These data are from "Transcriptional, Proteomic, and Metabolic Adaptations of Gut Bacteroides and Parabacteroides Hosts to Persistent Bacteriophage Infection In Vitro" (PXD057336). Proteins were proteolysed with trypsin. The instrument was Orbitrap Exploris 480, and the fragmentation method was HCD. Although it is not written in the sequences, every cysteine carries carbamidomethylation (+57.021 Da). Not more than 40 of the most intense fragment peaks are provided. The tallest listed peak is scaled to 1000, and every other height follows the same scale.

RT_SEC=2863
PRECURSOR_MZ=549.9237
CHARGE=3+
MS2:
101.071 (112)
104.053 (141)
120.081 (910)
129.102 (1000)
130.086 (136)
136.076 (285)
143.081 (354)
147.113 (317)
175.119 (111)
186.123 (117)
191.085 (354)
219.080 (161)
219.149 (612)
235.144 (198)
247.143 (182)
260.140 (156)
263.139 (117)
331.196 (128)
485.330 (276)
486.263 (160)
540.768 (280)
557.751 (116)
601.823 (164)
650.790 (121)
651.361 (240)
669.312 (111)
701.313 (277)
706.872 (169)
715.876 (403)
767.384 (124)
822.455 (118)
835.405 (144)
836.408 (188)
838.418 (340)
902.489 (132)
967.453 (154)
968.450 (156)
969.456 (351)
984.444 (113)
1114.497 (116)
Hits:
#1 FVTWM(ox)EAQGHNPSK | confident
PTMs: oxidation on M5
Elemental formula: C73H106N20O22S
Calculated mass: 1646.7511 Da
Explained intensity: 52%
Backbone bonds with an ion: 8 of 13
Precursor neutral mass: 1646.749 Da
Order not fixed by the main ion series: F1-V2, Q8-N11, P12-S13
Peak labels: 101.071 imm Q | 104.053 imm M | 120.081 imm F | 129.102 y1-H2O | 130.086 y1-NH3 | 147.113 y1 | 219.149 a2 | 247.143 b2 | 331.196 y3 | 557.751 y10++ | 650.790 y11++ | 669.312 y12-CH4SO++ | 701.313 y12++ | 767.384 y7 | 838.418 y8 | 967.453 y9 | 968.450 y9 13C | 1114.497 y10